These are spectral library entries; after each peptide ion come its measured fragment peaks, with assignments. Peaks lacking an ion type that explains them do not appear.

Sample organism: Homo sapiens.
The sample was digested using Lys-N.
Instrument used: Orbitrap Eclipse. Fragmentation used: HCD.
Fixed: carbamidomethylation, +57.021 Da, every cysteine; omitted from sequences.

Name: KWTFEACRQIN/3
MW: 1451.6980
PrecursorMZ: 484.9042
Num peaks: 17
120.080 100 imm(F)
133.060 52 y1
159.090 12 imm(W)
298.155 13 b2-NH3
416.226 15 b3
449.201 11 TFEA internal
530.297 12 y4
531.248 9 b8-H2O(2+)
540.252 13 b8(2+)
563.294 18 b4
604.285 16 b9(2+)
604.787 18 b9(2+) isotope
673.303 10 y5-NH3
690.338 19 y5
692.342 9 b5
744.345 12 y6-NH3
761.374 18 y6
Chance of being right: 0.99

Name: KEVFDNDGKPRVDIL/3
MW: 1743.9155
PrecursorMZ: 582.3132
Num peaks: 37
120.081 16 imm(F)
132.102 19 y1
186.123 11 GK internal
201.124 8 EV-CO internal
229.117 5 EV internal
240.134 14 b2-H2O
241.115 6 b2-NH3
258.145 6 b2
340.187 3 b3-NH3
357.213 8 b3
449.278 5 y8(2+)
468.256 15 PRVD internal
492.170 4 FDND internal
563.815 8 y10(2+)
576.634 11 prec-NH3(3+)
602.280 3 b5-NH3
619.308 8 b5
621.326 8 y11(2+)
694.859 14 y12(2+)
712.434 100 y6
733.352 5 b6
742.361 11 b13-NH3(2+)
744.394 17 y13(2+)
750.873 23 b13(2+)
799.915 5 y14-H2O(2+)
807.422 7 b14(2+)
808.917 15 y14(2+)
831.352 3 b7-NH3
840.531 5 y7
848.374 10 b7
888.375 4 b8-NH3
897.549 16 y8
905.387 6 b8
1012.580 6 y9
1126.614 5 y10
1241.634 7 y11
1388.724 5 y12
Chance of being right: 0.99